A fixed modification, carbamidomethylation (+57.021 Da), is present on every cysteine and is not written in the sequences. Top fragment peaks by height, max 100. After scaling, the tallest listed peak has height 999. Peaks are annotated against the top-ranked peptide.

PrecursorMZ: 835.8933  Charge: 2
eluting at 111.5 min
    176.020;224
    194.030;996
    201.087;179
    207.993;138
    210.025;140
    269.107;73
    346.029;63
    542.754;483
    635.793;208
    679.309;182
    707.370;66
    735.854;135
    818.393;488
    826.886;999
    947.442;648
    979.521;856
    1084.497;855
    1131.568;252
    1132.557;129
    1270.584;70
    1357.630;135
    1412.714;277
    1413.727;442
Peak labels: p-H2O(2+) at 826.886; y9 at 1084.497; y8 at 947.442; y7 at 818.393; y9(2+) at 542.754; y10(2+) at 635.793; y11(2+) at 679.309; b2 at 201.087; y11 at 1357.630; y12(2+) at 735.854; y10 at 1270.584
Peptide candidates:
1) EALSWHENLEETGR: very likely
Monoisotopic mass: 1669.7696 Da; Mass error: +1.5 ppm; Explained intensity: 55%; Bonds covered: 6 of 13; Species: Pseudomonas putida; Precursor neutral mass: 1669.772 Da; Order not fixed by the main ion series: E1-A2, N8-R14

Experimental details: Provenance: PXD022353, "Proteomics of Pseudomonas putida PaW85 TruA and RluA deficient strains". The sample analysed here came from Pseudomonas putida KT2440. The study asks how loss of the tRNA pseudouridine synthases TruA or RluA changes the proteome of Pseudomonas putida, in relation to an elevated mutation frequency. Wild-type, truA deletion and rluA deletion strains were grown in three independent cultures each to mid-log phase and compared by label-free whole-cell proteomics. Conditions of this sample: strain: PaW85 (KT2440 isogenic); material: whole cells; genotype: rluA deletion; medium: M9 glucose + casamino acids; time: mid-log phase. Digestion enzyme: trypsin. Spectrometer: LTQ Orbitrap XL.